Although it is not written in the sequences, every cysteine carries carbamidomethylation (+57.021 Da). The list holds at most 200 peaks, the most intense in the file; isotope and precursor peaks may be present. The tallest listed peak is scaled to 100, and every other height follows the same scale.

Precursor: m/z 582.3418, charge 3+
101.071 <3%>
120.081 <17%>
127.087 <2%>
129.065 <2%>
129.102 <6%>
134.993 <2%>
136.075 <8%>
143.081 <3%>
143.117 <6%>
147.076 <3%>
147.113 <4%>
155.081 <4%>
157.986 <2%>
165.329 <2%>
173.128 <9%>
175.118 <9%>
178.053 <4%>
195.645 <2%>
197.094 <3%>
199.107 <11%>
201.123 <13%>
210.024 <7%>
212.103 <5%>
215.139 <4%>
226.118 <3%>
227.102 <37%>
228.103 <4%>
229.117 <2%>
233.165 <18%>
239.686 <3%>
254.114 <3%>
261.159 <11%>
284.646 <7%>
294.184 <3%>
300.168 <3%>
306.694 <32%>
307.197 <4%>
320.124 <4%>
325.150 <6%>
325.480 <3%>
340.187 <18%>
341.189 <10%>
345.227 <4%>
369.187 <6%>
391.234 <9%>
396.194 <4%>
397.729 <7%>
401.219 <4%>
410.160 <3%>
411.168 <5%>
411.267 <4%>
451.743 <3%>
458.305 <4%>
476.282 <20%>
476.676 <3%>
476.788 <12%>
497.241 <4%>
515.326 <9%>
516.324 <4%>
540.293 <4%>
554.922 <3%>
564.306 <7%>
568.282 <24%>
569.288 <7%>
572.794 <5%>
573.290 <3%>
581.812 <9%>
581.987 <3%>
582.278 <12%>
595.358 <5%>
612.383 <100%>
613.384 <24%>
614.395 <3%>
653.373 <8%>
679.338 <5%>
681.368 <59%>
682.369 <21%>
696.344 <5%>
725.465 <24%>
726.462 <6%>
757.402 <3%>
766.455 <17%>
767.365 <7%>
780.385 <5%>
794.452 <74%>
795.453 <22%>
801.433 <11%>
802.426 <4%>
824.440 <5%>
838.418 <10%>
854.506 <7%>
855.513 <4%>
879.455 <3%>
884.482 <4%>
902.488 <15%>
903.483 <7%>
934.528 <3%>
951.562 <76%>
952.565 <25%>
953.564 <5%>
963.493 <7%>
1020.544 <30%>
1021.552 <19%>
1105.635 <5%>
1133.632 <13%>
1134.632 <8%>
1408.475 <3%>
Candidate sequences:
1. RPDQALLPELPGLGLR (prob. 0.99)
Calculated monoisotopic mass: 1743.9996 Da
Explained intensity: 69%
Cleavages seen: 12 of 15
Protein match: Agouti-related protein (AGRP, O00253)
Position in protein: 33-48
Observed mass: 1744.004 Da
Order not shown by the fragments: R1-D3, G14-L15
Fragment ions: 175.12 y1; 345.23 y3; 458.31 y4; 515.33 y5; 612.38 y6; 306.69 y6 2+; 725.47 y7; 854.51 y8; 951.56 y9; 476.28 y9 2+; 369.19 b3; 497.24 b4; 568.28 b5; 284.65 b5 2+; 681.37 b6; 794.45 b7; 397.73 b7 2+; 1020.54 b9; 1133.63 b10; 595.36 y6-NH3; 934.53 y9-NH3; 653.37 a6; 766.46 a7; 1105.64 a10; 127.09 PG-CO internal; 155.08 PG internal; 199.11 PE-CO internal; 227.10 PE internal; 340.19 LPE internal; 101.07 immonium Q; 307.20 y6 2+ isotope; 341.19 LPE internal isotope; 476.79 y9 2+ isotope; 569.29 b5 isotope; 613.38 y6 isotope; 682.37 b6 isotope; 726.46 y7 isotope; 795.45 b7 isotope; 855.51 y8 isotope; 952.57 y9 isotope; 953.56 y9 2nd isotope; 1021.55 b9 isotope; 1134.63 b10 isotope

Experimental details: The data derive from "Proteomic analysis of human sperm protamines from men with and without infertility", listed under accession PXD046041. Derived from Homo sapiens. Hypotonic sperm lysis, reduction/alkylation, HCl acid extraction and TCA precipitation of protamines; SDS-PAGE protamine 1/2 bands digested with trypsin, chymotrypsin or elastase; nanoLC C18 30 min gradient, Orbitrap Fusion Lumos data-dependent MS/MS. Sample details: material: sperm; extract: acid-extracted protamines, gel bands of protamine 1 and 2. Digestion of the proteins employed trypsin. Acquired on Orbitrap Fusion Lumos.